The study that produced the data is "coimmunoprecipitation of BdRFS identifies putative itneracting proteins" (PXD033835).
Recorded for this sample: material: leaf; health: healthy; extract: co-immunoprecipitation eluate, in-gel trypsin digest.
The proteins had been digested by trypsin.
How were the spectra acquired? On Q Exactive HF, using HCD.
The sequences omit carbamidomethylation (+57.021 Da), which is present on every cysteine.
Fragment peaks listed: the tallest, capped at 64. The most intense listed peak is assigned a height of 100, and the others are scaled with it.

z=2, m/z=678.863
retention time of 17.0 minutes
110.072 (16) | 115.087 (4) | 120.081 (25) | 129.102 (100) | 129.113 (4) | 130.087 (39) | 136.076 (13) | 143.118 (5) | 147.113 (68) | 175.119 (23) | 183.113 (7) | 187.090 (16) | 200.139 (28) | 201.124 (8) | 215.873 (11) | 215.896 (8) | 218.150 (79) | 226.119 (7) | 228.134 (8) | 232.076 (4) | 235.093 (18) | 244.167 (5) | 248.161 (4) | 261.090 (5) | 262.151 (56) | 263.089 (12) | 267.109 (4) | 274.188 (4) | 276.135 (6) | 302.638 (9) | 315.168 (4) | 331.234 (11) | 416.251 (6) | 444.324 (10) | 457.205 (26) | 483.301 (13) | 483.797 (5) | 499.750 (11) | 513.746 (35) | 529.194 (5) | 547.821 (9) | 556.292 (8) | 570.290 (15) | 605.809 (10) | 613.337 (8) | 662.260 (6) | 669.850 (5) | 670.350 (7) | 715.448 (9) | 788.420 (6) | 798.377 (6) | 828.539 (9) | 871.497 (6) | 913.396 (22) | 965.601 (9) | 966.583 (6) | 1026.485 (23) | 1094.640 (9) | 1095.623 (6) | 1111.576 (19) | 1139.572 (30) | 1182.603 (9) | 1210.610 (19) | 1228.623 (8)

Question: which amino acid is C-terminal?
Lysine, symbol K.

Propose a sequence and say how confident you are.
MMEHLRDLIAK
Confidence in the match: 99%

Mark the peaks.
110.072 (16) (imm. H) | 115.087 (4) (none) | 120.081 (25) (none) | 129.102 (100) (y1-H2O) | 129.113 (4) (imm. R) | 130.087 (39) (y1-NH3) | 136.076 (13) (none) | 143.118 (5) (none) | 147.113 (68) (y1) | 175.119 (23) (none) | 183.113 (7) (none) | 187.090 (16) (none) | 200.139 (28) (y2-H2O) | 201.124 (8) (y2-NH3) | 215.873 (11) (none) | 215.896 (8) (none) | 218.150 (79) (y2) | 226.119 (7) (none) | 228.134 (8) (none) | 232.076 (4) (none) | 235.093 (18) (a2) | 244.167 (5) (none) | 248.161 (4) (none) | 261.090 (5) (internal ME) | 262.151 (56) (none) | 263.089 (12) (b2) | 267.109 (4) (internal EH) | 274.188 (4) (none) | 276.135 (6) (none) | 302.638 (9) (none) | 315.168 (4) (none) | 331.234 (11) (y3) | 416.251 (6) (none) | 444.324 (10) (y4) | 457.205 (26) (b7(2+)) | 483.301 (13) (y8(2+)) | 483.797 (5) (none) | 499.750 (11) (none) | 513.746 (35) (b8(2+)) | 529.194 (5) (b4) | 547.821 (9) (y9(2+)) | 556.292 (8) (none) | 570.290 (15) (b9(2+)) | 605.809 (10) (b10(2+)) | 613.337 (8) (y10(2+)) | 662.260 (6) (none) | 669.850 (5) (p-H2O(2+)) | 670.350 (7) (p-NH3(2+)) | 715.448 (9) (y6) | 788.420 (6) (none) | 798.377 (6) (b6) | 828.539 (9) (y7) | 871.497 (6) (none) | 913.396 (22) (b7) | 965.601 (9) (y8) | 966.583 (6) (none) | 1026.485 (23) (b8) | 1094.640 (9) (y9) | 1095.623 (6) (none) | 1111.576 (19) (a9) | 1139.572 (30) (b9) | 1182.603 (9) (none) | 1210.610 (19) (b10) | 1228.623 (8) (none)

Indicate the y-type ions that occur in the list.
y1, y2, y3, y4, y6, y7, y8, y9 and y10.

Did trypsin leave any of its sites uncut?
missed=1; after R6.